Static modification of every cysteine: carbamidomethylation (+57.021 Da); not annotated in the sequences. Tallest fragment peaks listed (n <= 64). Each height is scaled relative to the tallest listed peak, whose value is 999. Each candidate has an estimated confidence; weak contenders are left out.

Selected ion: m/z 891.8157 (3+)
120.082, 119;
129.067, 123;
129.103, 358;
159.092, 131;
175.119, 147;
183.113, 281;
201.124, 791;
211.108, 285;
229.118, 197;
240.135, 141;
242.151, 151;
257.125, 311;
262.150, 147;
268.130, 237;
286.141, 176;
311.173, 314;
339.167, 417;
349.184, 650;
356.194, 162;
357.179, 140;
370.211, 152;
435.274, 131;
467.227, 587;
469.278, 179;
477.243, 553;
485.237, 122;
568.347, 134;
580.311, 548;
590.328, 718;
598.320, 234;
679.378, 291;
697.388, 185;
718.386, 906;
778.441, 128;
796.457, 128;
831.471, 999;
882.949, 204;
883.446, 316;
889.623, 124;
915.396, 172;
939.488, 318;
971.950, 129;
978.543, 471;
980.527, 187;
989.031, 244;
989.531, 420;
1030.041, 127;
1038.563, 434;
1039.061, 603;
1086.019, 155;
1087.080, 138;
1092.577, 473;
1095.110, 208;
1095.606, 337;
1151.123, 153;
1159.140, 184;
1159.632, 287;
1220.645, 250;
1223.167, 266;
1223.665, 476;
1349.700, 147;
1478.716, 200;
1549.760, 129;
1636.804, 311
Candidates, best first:
1. EVGAQLVVIKSAEEQNFLQLQSSR (prob. 99%)
Chemical formula: C116H193N33O39
Precursor error: +4.5 ppm
Explained intensity: 86%
Protein match: CD209 antigen (CD209, Q9NNX6)
Protein positions: 286-309
Species: Homo sapiens
Measured neutral mass: 2672.425 Da
Order not shown by the fragments: E1-V2
Annotation: 831.471: y7, 718.386: y6, 201.124: a2, 590.328: y5, 349.184: y3, 1039.061: y18++ isotope, 467.227: b5-H2O, 477.243: y4, 580.311: b6-H2O, 1223.665: y22++ isotope, 1092.577: y9, 978.543: y8, 1038.563: y18++, 989.531: y17++ isotope, 339.167: b4-H2O, 1095.606: y19++ isotope, 939.488: y16++, 883.446: y15++ isotope, 257.125: int(GAQ), 1636.804: y14, 679.378: b7-H2O, 1159.632: y20++ isotope, 211.108: b2-H2O, 1223.167: y22++, 1220.645: y10, 989.031: y17++, 268.130: b3-H2O, 598.320: b6, 1095.110: y19++, 882.949: y15++, 1478.716: y12, 229.118: b2, 980.527: y17-NH3++, 697.388: b7, 1159.140: y20++, 286.141: b3, 356.194: int(VGAQ), 370.211: int(QLQ), 242.151: int(QL), 262.150: y2, 1349.700: y11, 175.119: y1, 357.179: b4, 1549.760: y13, 796.457: b8, 778.441: b8-H2O, 1030.041: y18-NH3++, 129.067: int(GA), 485.237: b5, 120.082: imm(F)

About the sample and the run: The sample was sourced from Homo sapiens. Protease for the digest: trypsin. MS2 fragmentation method: HCD.